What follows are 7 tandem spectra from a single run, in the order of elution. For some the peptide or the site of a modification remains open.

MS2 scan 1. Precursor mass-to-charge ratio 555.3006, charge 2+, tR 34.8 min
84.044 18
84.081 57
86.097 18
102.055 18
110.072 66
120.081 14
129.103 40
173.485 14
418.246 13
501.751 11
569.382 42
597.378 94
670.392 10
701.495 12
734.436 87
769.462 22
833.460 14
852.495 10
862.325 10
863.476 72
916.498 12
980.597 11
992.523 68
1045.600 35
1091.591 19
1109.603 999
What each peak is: b5 597.378, b6 734.436, b7 863.476, b8 992.523, immonium E-H2O 84.044, immonium L/I 86.097, immonium E 102.055, immonium H 110.072
Proposed peptides:
1. RVVLEHEEV (confidence 0.98)
Molecular formula: C48H80N14O16
Theoretical neutral mass: 1108.5877 Da
Precursor mass error: -0.9 ppm
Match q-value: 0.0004

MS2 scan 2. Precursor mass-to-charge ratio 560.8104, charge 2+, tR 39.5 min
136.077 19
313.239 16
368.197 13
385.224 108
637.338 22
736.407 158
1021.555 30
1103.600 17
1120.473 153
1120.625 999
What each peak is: y6 736.407, b3 385.224, b3-NH3 368.197, immonium Y 136.077
Proposed peptides:
1. RLDPRYTTV (confidence 0.60)
2. other (confidence 0.40)

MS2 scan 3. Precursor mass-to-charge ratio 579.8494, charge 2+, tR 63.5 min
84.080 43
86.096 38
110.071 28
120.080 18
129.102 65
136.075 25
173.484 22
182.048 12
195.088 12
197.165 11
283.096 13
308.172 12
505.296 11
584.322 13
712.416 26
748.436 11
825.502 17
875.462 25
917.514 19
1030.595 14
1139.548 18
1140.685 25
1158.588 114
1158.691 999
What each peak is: y8 917.514, y9 1030.595, b6 712.416, b7 825.502, b9-H2O 2+ 505.296, prec 1158.691, immonium K-NH3 84.080, immonium L/I 86.096, immonium H 110.071, immonium Y 136.075
Proposed peptides:
1. KLYIGHLTTL (confidence 0.90)
Molecular formula: C55H91N13O14
Theoretical neutral mass: 1157.6808 Da
Precursor mass error: +2.9 ppm
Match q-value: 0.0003

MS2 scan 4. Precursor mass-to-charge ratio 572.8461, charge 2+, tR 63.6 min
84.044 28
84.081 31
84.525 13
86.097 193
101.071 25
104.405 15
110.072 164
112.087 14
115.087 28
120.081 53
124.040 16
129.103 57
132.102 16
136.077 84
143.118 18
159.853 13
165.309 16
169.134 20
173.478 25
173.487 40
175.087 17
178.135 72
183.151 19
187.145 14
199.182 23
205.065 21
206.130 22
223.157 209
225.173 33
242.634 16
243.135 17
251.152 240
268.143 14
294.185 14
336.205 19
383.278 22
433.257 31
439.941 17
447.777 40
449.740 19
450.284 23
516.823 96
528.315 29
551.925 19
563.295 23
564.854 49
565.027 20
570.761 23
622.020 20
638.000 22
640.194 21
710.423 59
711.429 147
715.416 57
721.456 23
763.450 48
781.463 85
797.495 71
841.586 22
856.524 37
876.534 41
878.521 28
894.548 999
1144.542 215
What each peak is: y9 781.463, y10 894.548, y10 2+ 447.777, b2 251.152, a2 223.157, immonium K-NH3 84.081, immonium L/I 86.097, immonium H 110.072
Proposed peptides:
1. HLLPAVKGPAAA (confidence 0.40)
2. other (confidence 0.60)

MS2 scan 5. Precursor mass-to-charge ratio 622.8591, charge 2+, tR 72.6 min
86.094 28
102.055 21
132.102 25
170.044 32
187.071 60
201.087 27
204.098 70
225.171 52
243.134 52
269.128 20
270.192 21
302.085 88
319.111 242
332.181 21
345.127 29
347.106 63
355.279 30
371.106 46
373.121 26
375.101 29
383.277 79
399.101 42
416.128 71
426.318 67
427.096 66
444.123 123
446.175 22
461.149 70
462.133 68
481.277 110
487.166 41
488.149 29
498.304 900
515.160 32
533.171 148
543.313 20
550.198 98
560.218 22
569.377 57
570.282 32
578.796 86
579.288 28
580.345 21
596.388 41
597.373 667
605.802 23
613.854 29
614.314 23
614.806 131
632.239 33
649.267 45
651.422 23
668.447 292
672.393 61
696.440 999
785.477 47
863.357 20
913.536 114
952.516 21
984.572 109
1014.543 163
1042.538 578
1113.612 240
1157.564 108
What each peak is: y1 132.102, y3 332.181, b6 672.393, b7 785.477, b8 913.536, b9 984.572, b10 1113.612, y2-H2O 243.134, prec-H2O 2+ 613.854, immonium E 102.055
Proposed peptides:
1. KLLSTELQAEL (confidence 0.90)
Molecular formula: C55H97N13O19
Theoretical neutral mass: 1243.7024 Da
Precursor mass error: +1.0 ppm
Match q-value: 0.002

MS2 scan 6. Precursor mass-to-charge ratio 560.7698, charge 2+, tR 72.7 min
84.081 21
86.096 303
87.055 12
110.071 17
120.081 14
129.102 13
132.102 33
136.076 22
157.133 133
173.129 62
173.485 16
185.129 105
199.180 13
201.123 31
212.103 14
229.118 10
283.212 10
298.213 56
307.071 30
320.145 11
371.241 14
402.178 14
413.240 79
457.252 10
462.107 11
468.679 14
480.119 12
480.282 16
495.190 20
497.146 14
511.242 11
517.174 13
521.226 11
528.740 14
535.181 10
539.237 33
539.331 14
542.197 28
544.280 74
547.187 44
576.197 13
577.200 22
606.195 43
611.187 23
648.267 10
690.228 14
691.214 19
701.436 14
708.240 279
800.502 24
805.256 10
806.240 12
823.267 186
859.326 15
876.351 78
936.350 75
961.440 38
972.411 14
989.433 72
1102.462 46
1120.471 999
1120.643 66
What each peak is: y1 132.102, b5 535.181, b6 648.267, b8 876.351, b9 989.433, b5-H2O 517.174, b8-NH3 859.326, b9-NH3 972.411, a9 961.440, immonium L/I 86.096, immonium N 87.055
Proposed peptides:
1. GM[+15.9949]SNELNNII (confidence 0.90)
Molecular formula: C45H77N13O18S
Theoretical neutral mass: 1119.5230 Da
Precursor mass error: +1.8 ppm
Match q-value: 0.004

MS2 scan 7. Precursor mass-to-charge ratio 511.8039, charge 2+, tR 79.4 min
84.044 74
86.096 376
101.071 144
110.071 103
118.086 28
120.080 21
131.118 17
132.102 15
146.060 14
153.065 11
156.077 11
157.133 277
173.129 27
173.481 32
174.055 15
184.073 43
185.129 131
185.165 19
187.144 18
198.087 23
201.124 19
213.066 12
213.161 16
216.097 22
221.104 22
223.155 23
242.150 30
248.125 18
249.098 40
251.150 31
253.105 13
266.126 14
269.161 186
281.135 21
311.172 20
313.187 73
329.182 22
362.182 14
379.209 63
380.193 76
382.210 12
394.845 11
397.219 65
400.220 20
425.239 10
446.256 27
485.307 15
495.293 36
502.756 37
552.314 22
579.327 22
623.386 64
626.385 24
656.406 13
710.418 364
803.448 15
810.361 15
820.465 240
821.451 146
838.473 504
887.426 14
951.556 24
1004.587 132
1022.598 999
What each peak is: y1 132.102, y2 269.161, y3 397.219, y5 623.386, y6 710.418, y7 838.473, y8 951.556, b2 185.129, b3 313.187, b4 400.220, b6 626.385, b8 2+ 446.256, y2-H2O 251.150, y3-H2O 379.209, y3-NH3 380.193, y7-H2O 820.465, y7-NH3 821.451, b4-H2O 382.210, b5-H2O 495.293, a2 157.133, prec 1022.598, SL-CO internal 173.129, QS-H2O internal 198.087, SL internal 201.124, QS internal 216.097, LQ internal 242.150, QH internal 266.126, LQS-H2O internal 311.172, LQS internal 329.182, immonium Q-NH3 84.044, immonium L/I 86.096, immonium Q 101.071, immonium H 110.071
Proposed peptides:
1. ALQSLLQHL (confidence 0.99)
Molecular formula: C46H79N13O13
Theoretical neutral mass: 1021.5920 Da
Precursor mass error: +1.2 ppm
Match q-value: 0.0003

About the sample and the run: The sample analysed here came from Homo sapiens. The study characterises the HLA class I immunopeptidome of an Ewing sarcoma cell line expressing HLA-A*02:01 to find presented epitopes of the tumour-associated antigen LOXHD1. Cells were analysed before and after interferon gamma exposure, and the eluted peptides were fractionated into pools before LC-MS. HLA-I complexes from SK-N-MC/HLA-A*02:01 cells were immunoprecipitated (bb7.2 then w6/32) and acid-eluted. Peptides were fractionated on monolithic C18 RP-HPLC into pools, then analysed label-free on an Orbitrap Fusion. Sample details: run type: fraction series; strain: SK-N-MC expressing HLA-A*02:01; material: cells; health: Ewing sarcoma; treatment: untreated; extract: HLA class I peptides (bb7.2 immunoprecipitation); fraction: 5. These are peptides measured without any protease digest. MS used: Orbitrap Fusion.